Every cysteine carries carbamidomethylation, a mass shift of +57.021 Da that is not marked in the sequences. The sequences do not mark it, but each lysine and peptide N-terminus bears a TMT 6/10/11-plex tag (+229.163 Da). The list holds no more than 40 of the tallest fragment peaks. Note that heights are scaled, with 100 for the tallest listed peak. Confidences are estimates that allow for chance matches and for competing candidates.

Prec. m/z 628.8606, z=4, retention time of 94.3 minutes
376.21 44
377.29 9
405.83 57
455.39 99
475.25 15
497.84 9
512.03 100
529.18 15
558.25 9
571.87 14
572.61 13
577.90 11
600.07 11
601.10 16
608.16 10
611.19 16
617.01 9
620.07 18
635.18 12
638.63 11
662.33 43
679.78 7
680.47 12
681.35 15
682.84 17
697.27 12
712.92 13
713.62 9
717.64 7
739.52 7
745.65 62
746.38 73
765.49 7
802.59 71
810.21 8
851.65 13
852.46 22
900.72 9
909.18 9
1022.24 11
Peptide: AAGPGNLVLPGSLTASLECVK, fairly confident, 90%
Monoisotopic mass: 2511.4136 Da | Explained intensity: 57% | Backbone bonds with an ion: 7 of 20 | Species: Mus musculus | Residues the ladder does not order: A1-L7, P10-T14, A15-E18
Labelled peaks:
| m/z | ion |
|---|---|
| 512.03 | b9(2+) |
| 455.39 | b8(2+) |
| 746.38 | y12(2+) |
| 802.59 | y13(2+) |
| 405.83 | b7(2+) |
| 376.21 | y1 |
| 852.46 | y14(2+) |
| 475.25 | y2 |
| 697.27 | b6 or y11(2+) |
| 635.18 | y3 |
| 377.29 | y1 iso1 |
| 739.52 | b14(2+) |
| 679.78 | b13-18(2+) |

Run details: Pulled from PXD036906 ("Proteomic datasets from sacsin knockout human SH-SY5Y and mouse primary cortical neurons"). The sample under study is from Mus musculus. Digested with trypsin. The fragments were produced by CID. Expect fragment mass errors of up to 0.5 m/z.